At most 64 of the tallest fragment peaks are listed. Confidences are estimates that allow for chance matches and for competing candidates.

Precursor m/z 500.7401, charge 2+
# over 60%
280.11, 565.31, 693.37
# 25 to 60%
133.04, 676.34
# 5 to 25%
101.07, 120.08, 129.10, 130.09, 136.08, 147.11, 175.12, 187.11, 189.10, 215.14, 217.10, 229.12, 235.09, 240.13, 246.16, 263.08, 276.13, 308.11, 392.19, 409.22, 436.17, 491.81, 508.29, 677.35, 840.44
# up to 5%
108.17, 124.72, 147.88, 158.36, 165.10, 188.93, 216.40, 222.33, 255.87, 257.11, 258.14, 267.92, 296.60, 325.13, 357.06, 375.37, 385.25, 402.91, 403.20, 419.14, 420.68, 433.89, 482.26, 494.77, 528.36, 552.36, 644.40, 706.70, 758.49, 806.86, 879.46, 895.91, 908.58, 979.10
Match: C[Carbamidomethyl]FQGVYAR (good)
Elemental formula: C44H65N13O12S; Matched intensity: 67%; Backbone bonds with an ion: 7 of 7; Source protein: Laminin subunit beta-1 (LAMB1, P07942); Neutral mass: 999.466 Da
Fragment annotation:
101.07,imm Q
120.08,imm F
133.04,a1
136.08,imm Y
175.12,y1
246.16,y2
276.13,FQ internal
280.11,a2
308.11,b2
392.19,y3-NH3
409.22,y3
419.14,b3-NH3
436.17,b3
508.29,y4
565.31,y5
676.34,y6-NH3
693.37,y6
840.44,y7

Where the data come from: This sample is of Homo sapiens origin. Fragmentation was carried out by HCD.